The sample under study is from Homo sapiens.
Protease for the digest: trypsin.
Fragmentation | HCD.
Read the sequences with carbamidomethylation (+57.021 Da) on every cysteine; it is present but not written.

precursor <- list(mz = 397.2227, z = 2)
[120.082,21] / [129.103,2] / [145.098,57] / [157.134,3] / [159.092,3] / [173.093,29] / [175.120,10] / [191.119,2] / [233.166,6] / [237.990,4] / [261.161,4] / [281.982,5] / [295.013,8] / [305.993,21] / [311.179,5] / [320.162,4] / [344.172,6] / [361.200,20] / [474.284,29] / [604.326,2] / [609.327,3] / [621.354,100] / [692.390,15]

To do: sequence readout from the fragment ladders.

The precursor has m/z 397.2227 and charge 2+, which gives a neutral mass of 792.431 Da.

y-ion ladder, read starting at the C-terminus, from H2O plus a proton (19.018):
y1 175.120: +156.102 = R
y2 361.200: +186.080 = W
y3 474.284: +113.084 = L/I
y4 621.354: +147.070 = F
y5 692.390: +71.036 = A
Taking the last y ion from MH+ leaves 101.05 = T

The b ladder begins at 1.007 (a proton) and is read from the N-terminus:
b2 173.093: +172.086 = possibly A + T
b3 320.162: +147.069 = F
Subtracting water and the last b ion from MH+: 455.27 = an open gap

The match is TAFLWR (calculated mass 792.428 Da). These steps cannot tell L from I.

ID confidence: very strong
Peak annotations:
  621.35 y4
  145.10 a2
  173.09 b2
  474.28 y3
  120.08 immonium F
  361.20 y2
  692.39 y5
  175.12 y1
  233.17 int(FL-CO)
  344.17 y2-NH3
  311.18 y4²⁺
  320.16 b3
  261.16 int(FL)
  159.09 immonium W
  604.33 y4-NH3